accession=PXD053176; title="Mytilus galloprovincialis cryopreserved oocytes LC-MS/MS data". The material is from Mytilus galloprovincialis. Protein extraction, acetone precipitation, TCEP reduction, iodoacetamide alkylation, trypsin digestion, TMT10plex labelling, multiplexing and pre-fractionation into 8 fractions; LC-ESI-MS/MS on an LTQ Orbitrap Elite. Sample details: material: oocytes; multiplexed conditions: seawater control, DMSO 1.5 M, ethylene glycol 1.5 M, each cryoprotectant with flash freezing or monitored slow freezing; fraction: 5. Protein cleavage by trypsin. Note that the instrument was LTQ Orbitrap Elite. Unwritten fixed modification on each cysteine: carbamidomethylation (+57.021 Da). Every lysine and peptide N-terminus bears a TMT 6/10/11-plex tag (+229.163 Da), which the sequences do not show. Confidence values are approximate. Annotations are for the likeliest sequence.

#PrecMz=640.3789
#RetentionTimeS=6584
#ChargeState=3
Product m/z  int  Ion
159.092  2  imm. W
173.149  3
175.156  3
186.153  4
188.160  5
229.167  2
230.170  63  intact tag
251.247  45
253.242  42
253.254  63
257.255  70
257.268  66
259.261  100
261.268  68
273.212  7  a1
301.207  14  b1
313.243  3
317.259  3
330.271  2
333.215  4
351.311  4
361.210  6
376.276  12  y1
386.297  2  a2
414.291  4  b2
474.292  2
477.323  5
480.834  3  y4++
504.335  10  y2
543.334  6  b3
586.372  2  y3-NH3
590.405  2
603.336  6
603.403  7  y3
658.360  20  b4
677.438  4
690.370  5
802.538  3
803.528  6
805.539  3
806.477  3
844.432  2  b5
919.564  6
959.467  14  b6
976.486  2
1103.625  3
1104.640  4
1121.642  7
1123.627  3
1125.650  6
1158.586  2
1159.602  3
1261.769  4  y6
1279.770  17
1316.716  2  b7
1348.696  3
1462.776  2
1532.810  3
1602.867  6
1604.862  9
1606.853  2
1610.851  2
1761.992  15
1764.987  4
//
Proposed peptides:
#1 ALEDWDKVQK (prob. 90%)
Elemental formula: C79[13C]12H146N17[15N]3O24; Precursor mass error: +0.8 ppm; Bond coverage: 9 of 9; Organism: Mytilus galloprovincialis; Measured neutral mass: 1918.115 Da